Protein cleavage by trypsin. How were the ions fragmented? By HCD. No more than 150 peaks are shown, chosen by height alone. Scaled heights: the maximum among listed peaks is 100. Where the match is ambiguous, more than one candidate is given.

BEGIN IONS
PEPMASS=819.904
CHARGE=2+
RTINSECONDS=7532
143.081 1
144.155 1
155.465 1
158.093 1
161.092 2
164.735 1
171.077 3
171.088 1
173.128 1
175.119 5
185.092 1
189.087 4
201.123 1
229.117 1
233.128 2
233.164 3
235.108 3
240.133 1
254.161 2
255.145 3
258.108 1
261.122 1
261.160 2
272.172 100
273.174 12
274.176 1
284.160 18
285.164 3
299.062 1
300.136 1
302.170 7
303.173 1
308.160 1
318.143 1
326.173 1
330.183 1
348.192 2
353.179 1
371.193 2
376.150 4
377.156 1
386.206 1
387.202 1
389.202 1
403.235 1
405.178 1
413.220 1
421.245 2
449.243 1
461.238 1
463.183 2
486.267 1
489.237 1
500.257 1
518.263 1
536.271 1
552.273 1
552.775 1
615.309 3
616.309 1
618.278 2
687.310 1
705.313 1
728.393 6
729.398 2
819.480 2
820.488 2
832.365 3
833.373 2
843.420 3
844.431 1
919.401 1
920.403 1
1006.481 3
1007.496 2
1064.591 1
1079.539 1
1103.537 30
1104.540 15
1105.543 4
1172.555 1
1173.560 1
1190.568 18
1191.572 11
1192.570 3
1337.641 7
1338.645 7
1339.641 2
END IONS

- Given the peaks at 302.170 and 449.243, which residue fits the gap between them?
  Taking the difference yields 147.073, in agreement with phenylalanine (F), residue mass 147.068.

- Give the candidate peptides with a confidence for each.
  1) TSLFSPYDIEVDPR - 99%

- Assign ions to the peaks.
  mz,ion
175.12,y1
272.17,y2
387.20,y3
486.27,y4
615.31,y5
728.39,y6
843.42,y7
1006.48,y8
1103.54,y9
552.27,y9(2+)
1190.57,y10
1337.64,y11
189.09,b2
302.17,b3
449.24,b4
536.27,b5
158.09,y1-NH3
254.16,y2-H2O
255.15,y2-NH3
1172.56,y10-H2O
171.08,b2-H2O
284.16,b3-H2O
518.26,b5-H2O
161.09,a2
421.25,a4
173.13,int. SL-CO
185.09,int. SP
201.12,int. SL
229.12,int. DI
233.13,int. PY-CO
233.16,int. LF-CO
235.11,int. FS
261.12,int. PY
261.16,int. LF
330.18,int. SLF-H2O
348.19,int. SLF
376.15,int. PYD
463.18,int. SPYD
489.24,int. PYDI
618.28,int. PYDIE
273.17,y2 isotope
274.18,y2 2nd isotope
285.16,b3-H2O isotope
303.17,b3 isotope
377.16,int. PYD isotope
552.78,y9(2+) isotope
616.31,y5 isotope
729.40,y6 isotope
844.43,y7 isotope
1104.54,y9 isotope
1105.54,y9 2nd isotope
1173.56,y10-H2O isotope
1191.57,y10 isotope
1192.57,y10 2nd isotope
1338.65,y11 isotope
1339.64,y11 2nd isotope

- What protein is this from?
  Uncharacterized protein (B9G79_04000, A0A1Z3N5P7, Bdellovibrio bacteriovorus), residues 339 to 352.